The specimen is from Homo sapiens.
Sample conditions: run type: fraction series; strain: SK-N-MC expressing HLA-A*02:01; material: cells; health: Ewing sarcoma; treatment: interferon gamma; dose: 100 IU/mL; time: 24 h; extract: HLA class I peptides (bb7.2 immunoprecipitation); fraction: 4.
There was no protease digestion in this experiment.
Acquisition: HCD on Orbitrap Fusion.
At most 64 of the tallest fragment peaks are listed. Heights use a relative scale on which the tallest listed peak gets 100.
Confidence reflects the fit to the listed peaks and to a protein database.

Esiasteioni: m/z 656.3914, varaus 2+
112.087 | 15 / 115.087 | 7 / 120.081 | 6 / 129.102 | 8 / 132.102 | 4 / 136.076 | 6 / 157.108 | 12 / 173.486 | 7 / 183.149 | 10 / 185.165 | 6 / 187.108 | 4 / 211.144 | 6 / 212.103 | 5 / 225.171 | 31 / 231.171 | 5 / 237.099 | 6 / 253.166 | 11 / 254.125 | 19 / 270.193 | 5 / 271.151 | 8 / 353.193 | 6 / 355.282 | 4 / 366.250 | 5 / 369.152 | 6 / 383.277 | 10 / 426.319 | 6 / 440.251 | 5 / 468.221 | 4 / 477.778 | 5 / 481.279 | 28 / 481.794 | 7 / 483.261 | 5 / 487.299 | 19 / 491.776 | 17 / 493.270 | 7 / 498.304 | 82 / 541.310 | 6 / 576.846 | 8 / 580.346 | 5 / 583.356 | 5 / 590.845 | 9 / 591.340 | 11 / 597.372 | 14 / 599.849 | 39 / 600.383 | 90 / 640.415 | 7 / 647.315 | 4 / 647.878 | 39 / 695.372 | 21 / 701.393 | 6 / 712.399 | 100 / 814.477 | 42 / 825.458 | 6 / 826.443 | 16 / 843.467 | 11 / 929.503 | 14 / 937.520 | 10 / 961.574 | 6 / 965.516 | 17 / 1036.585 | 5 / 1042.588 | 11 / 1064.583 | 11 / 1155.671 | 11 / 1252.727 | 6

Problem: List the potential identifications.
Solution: RLLDVDNRVVL, probability 99%

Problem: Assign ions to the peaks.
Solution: 712.399 [b6], 600.383 [y5], 498.304 [b4], 814.477 [y7], 647.878 [parent-NH3++], 481.279 [b4-NH3], 695.372 [b6-NH3], 491.776 [b8++], 965.516 [b8-NH3], 826.443 [b7], 112.087 [immonium R-NH3], 597.372 [b5], 929.503 [y8], 1155.671 [y10], 1064.583 [b9-NH3], 253.166 [b2-NH3], 1042.588 [y9], 383.277 [b3], 590.845 [b10++], 271.151 [internal NR], 541.310 [b9++], 583.356 [y5-NH3], 231.171 [y2], 580.346 [b5-NH3], 366.250 [b3-NH3], 483.261 [b8-NH3++], 270.193 [b2], 355.282 [a3], 132.102 [y1]

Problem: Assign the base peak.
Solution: That peak, m/z 712.399, is b6: the first 6 residues (RLLDVD), charge 1+.

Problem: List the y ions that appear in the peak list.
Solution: y1, y2, y5, y7, y8, y9 and y10.